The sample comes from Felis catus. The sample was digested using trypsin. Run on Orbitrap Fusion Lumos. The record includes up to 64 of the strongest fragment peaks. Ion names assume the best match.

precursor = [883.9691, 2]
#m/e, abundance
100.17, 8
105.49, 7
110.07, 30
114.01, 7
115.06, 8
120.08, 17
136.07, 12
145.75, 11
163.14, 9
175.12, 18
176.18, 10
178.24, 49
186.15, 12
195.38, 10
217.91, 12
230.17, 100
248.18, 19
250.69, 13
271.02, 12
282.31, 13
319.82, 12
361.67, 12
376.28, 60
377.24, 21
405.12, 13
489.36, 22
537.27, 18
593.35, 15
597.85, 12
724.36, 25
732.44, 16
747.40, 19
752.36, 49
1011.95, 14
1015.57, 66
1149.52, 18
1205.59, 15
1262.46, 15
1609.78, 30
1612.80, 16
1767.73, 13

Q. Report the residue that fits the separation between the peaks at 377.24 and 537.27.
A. A residue mass of 160.03, that of cysteine (C) with carbamidomethylation, matches the observed gap of 160.03.

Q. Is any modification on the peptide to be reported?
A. Yes - a TMT 6/10/11-plex tag on the N-terminus, carbamidomethylation on C2 and a TMT 6/10/11-plex tag on K10.

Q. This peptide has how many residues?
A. 10 residues in total.

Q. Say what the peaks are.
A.
120.08 → immonium F
230.17 → tag ion
376.28 → y1
377.24 → b1
489.36 → y2
537.27 → b2
724.36 → a4
732.44 → y4
752.36 → b4
1015.57 → y6

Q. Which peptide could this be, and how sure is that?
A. (+229.16)-FC(+57.02)SQPWNELK(+229.16)
Reliability: 99%

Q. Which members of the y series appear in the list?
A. y1, y2, y4 and y6.

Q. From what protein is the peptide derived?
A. Ectonucleoside triphosphate diphosphohydrolase 1 (ENTPD1, A0ABI7WXF9), residues 443 to 452.

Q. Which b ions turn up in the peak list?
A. b1, b2 and b4.

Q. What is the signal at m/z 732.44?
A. The ion observed at m/z 732.44 is y4. It represents the last 4 residues (NELK), charge 1+.